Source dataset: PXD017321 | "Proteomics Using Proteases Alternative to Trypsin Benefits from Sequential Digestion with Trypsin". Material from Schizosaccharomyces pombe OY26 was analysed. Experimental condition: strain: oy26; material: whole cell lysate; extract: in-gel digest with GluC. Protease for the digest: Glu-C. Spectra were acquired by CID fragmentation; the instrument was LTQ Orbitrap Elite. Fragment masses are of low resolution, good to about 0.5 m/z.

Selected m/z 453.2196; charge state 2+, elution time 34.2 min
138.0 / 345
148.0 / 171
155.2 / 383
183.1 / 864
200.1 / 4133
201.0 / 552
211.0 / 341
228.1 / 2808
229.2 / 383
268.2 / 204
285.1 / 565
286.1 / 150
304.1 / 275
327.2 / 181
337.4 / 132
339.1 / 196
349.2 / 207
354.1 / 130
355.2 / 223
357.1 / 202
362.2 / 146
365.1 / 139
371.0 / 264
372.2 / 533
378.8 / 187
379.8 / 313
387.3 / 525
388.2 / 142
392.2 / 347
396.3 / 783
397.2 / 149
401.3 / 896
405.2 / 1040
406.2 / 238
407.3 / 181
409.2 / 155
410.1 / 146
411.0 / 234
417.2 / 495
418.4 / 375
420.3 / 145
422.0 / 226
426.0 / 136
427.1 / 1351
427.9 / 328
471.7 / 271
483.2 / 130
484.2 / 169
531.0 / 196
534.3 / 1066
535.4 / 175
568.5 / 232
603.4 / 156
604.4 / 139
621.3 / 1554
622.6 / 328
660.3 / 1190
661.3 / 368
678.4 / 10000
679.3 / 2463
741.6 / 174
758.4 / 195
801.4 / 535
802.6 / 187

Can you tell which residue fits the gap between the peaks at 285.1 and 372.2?
The observed gap, 87.1, agrees with the residue mass of serine (S), 87.0.

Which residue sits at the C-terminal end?
Glutamate (E).

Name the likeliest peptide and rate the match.
NLGSETRE (0.99)

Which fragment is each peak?
200.1 is a2 | 228.1 is b2 | 268.2 is b3-NH3 | 285.1 is b3 | 304.1 is y2 | 355.2 is b4-NH3 | 372.2 is b4 | 396.3 is y7++ | 405.2 is y3 | 406.2 is y3 isotope | 534.3 is y4 | 535.4 is y4 isotope | 621.3 is y5 | 660.3 is y6-H2O | 678.4 is y6 | 679.3 is y6 isotope

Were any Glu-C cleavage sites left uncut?
Cleavage did not occur after E5; the total is 1.